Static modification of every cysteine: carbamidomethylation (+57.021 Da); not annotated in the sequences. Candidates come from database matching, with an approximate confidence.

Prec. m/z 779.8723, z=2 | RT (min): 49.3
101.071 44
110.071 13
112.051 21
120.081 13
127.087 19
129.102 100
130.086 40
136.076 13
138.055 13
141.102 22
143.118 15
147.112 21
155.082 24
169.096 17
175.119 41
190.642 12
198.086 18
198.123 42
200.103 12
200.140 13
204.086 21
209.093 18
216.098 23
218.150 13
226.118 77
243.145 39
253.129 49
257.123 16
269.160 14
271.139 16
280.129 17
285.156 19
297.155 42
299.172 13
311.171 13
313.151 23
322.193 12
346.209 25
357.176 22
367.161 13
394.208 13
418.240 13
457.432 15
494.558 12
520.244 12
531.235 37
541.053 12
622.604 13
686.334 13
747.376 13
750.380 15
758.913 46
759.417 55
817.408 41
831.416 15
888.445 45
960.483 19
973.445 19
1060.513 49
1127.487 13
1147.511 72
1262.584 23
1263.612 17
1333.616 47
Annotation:
175.119: y1
418.240: y4
817.408: y8
888.445: y9
1262.584: y13
1333.616: y14
155.082: b1
226.118: b2
297.155: b3
209.093: b2-NH3
280.129: b3-NH3
367.161: b4-NH3
127.087: a1
198.123: a2
269.160: a3
271.139: internal AAQ
285.156: internal AAAA
101.071: imm(Q)
Best candidate: [+26.0157]-QAASDTAAAAQESVGR
Match confidence: tentative
Measured neutral mass: 1557.730 Da

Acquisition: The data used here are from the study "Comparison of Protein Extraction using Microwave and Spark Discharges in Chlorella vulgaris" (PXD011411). Species: Chlorella vulgaris. Sample conditions: material: whole cells; treatment: spark discharge; extract: pellet; time: directly processed. Digestion was done with trypsin. Instrument: Q Exactive; fragmentation: HCD.